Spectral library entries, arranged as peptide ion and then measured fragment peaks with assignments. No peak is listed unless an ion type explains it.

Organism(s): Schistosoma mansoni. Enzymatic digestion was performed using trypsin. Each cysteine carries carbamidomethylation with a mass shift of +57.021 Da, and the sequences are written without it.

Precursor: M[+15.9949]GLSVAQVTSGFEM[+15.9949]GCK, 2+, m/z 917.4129
> 129.102 44% = y1-H2O
> 130.086 23% = y1-NH3
> 141.066 12% = b2-CH4SO
> 147.113 30% = y1
> 177.069 12% = a2
> 205.064 70% = b2
> 240.134 13% = internal GLS-H2O
> 254.149 33% = b3-CH4SO
> 258.145 13% = internal GLS
> 290.153 22% = a3
> 318.148 100% = b3
> 341.181 12% = b4-CH4SO
> 364.163 25% = y3
> 387.168 49% = b4-H2O
> 405.178 17% = b4
> 447.202 52% = y4-CH4SO
> 511.200 28% = y4
> 576.242 26% = y5-CH4SO
> 640.242 16% = y5
> 723.312 16% = y6-CH4SO
> 780.328 40% = y7-CH4SO
> 844.330 17% = y7
> 867.368 59% = y8-CH4SO
> 931.366 24% = y8
> 968.412 66% = y9-CH4SO
> 1067.488 45% = y10-CH4SO
> 1131.478 40% = y10
> 1177.555 14% = b12-NH3
> 1266.582 93% = y12-CH4SO
> 1330.586 20% = y12
> 1452.667 28% = y14-CH4SO
Confidence in the match: very strong, 99%

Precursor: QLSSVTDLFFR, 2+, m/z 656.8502
> 101.071 16% = a1
> 112.087 6% = imm(R-NH3)
> 120.081 100% = imm(F)
> 173.128 23% = internal LS-CO
> 175.119 41% = y1
> 183.113 13% = internal LS-H2O
> 201.123 24% = internal LS
> 214.155 29% = a2
> 224.139 12% = b2-H2O
> 225.123 12% = b2-NH3
> 242.150 10% = b2
> 261.158 4% = internal LF
> 311.171 4% = b3-H2O
> 312.154 7% = b3-NH3
> 322.187 6% = y2
> 329.182 4% = b3
> 330.167 4% = internal TDL
> 452.230 5% = y3-NH3
> 469.257 8% = y3
> 582.339 43% = y4
> 697.367 15% = y5
> 798.414 45% = y6
> 897.487 17% = y7
> 984.510 17% = y8
> 1071.549 62% = y9
Confidence in the match: very strong, 99%

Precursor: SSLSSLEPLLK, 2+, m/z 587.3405
> 84.045 7% = imm(E-H2O)
> 84.081 11% = imm(K-NH3)
> 86.097 100% = imm(L/I)
> 102.055 6% = imm(E)
> 129.102 13% = y1-H2O
> 130.086 7% = y1-NH3
> 147.076 6% = a2
> 147.113 12% = y1
> 157.061 3% = b2-H2O
> 173.128 10% = internal SL-CO
> 175.071 6% = b2
> 183.113 3% = internal SL-H2O
> 183.149 8% = internal PL-CO
> 199.180 5% = internal LL-CO
> 201.123 13% = internal SL
> 211.144 9% = internal PL
> 215.139 4% = internal LE-CO
> 227.174 3% = internal LL
> 243.133 3% = internal LE
> 260.196 8% = y2
> 270.144 10% = b3-H2O
> 288.156 3% = b3
> 324.227 4% = internal PLL
> 357.177 2% = b4-H2O
> 470.333 25% = y4
> 581.369 2% = y5-H2O
> 599.376 3% = y5
> 799.496 5% = y7
> 886.523 10% = y8
Confidence in the match: very strong, 99%

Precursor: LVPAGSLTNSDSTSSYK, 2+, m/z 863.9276
> 129.102 53% = y1-H2O
> 130.087 27% = y1-NH3
> 136.076 68% = imm(Y)
> 147.113 56% = y1
> 185.165 40% = a2
> 310.177 25% = y2
> 397.208 23% = y3
> 484.241 25% = y4
> 672.317 46% = y6
> 874.377 38% = y8
> 988.423 67% = y9
> 1055.527 87% = b11
> 1089.463 100% = y10
> 1202.543 34% = y11
> 1346.596 48% = y13
> 1417.628 27% = y14
> 1514.720 27% = y15
Confidence in the match: very strong, 99%

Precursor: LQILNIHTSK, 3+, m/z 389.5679
> 84.045 4% = imm(Q-NH3)
> 84.081 14% = imm(K-NH3)
> 86.097 100% = imm(L/I)
> 110.071 13% = imm(H)
> 129.102 12% = y1-H2O
> 130.086 7% = y1-NH3
> 147.112 9% = y1
> 225.123 3% = b2-NH3
> 242.149 5% = b2
> 335.192 3% = y3
> 454.239 2% = y4-H2O
> 472.251 4% = y4
> 565.336 3% = b5-NH3
> 699.375 4% = y6
> 812.460 3% = y7
Confidence in the match: very strong, 99%